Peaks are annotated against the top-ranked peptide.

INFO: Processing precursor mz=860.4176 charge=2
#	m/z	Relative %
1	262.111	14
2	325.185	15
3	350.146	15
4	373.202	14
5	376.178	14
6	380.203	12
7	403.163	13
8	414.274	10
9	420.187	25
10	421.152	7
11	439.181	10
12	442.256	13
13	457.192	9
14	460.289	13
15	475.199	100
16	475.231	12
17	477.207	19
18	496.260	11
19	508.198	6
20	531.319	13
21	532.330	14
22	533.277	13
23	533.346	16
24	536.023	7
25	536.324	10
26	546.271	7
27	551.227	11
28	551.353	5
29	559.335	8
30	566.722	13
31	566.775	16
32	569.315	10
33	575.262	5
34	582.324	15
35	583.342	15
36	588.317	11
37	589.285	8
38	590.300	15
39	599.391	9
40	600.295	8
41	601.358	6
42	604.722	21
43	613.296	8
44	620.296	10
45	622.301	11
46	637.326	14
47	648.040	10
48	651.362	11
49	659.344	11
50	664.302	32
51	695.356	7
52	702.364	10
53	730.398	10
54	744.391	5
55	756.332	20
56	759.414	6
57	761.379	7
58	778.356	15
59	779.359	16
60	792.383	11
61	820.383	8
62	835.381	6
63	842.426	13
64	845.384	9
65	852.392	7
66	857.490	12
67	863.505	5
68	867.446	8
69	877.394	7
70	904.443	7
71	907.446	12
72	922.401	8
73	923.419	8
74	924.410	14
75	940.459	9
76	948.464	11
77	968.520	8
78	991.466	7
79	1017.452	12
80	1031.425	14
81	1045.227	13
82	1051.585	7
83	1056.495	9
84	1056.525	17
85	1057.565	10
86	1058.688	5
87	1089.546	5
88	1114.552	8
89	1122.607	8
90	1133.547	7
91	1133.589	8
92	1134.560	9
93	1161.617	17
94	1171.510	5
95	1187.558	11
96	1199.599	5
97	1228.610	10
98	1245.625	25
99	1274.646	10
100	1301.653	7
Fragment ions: y4 (475.199), y11 (1056.525), y12 (1187.558), b4 (420.187), b5 (533.277), b6 (664.302), b8 (778.356), b9 (835.381), b10 (922.401), b13 (1245.625), y4-H2O (457.192), y8-H2O (867.446), b4-NH3 (403.163), b12-H2O (1114.552), b13-NH3 (1228.610)
Suggested sequence: ANYAIMGGGSPLLPETE, 90%
Modified residues: none
Chemical formula: C75H118N18O26S
Monoisotopic mass: 1718.8185 Da
Precursor error: +1.2 ppm
Explained intensity: 25%
Bonds covered: 7 of 16
Source protein: Ferrochelatase (hemH, B8GW40)
Protein's organism: Caulobacter vibrioides
Precursor neutral mass: 1718.821 Da
Cleavage: one end was not made by the enzyme
Order not shown by the fragments: A1-A4, P11-L13, P14-E17

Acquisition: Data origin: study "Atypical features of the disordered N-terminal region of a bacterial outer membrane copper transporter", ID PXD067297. Species: Caulobacter vibrioides NA1000. Recorded for this sample: strain: NA1000; medium: PYE. The protein sample was treated with trypsin for digestion. The mass spectrometer was timsTOF Pro.